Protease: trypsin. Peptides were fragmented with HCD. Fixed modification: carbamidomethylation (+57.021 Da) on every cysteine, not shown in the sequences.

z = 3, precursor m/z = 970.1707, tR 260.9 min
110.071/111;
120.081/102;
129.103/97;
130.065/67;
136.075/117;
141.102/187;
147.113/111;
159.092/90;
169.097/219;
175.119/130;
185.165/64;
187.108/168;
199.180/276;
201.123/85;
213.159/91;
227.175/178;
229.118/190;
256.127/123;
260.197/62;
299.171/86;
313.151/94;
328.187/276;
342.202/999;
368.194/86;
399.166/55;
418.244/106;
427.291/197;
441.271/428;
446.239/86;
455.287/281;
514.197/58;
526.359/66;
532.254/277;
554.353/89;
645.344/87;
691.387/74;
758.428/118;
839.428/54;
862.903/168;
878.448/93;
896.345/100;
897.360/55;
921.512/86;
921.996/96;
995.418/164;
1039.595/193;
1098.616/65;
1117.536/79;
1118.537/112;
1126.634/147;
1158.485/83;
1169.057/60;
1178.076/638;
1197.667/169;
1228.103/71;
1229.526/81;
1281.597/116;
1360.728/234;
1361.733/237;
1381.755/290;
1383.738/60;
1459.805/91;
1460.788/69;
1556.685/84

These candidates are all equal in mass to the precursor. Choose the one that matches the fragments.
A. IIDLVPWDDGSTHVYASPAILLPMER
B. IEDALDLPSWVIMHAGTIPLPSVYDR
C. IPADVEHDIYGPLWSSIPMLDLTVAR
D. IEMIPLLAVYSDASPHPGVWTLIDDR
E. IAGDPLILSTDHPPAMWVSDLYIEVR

A, that is, IIDLVPWDDGSTHVYASPAILLPMER. For the b and y ions, the match counts are 14 for A, 1 for B, 1 for C, 1 for D and 1 for E.

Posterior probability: 99%
Annotation:
ion	m/z
b(3)	342.20
y(21)++	1178.08
internal IDLV	441.27
b(4)	455.29
y(4)	532.25
a(2)	199.18
internal DLV	328.19
y(12) iso1	1361.73
y(12)	1360.73
internal PA	169.10
a(4)	427.29
y(9)	1039.60
internal ID	229.12
internal PA-CO	141.10
b(2)	227.18
y(11)	1197.67
y(10)	1126.63
y(1)	175.12
internal ASP	256.13
y(6)	758.43
Imm-Y	136.08
Imm-H	110.07
internal LV	213.16
y(13)	1459.81
Imm-W	159.09
b(5)	554.35
y(5)	645.34
internal ID-CO	201.12
a(5)	526.36
internal LV-CO	185.17
internal PWD	399.17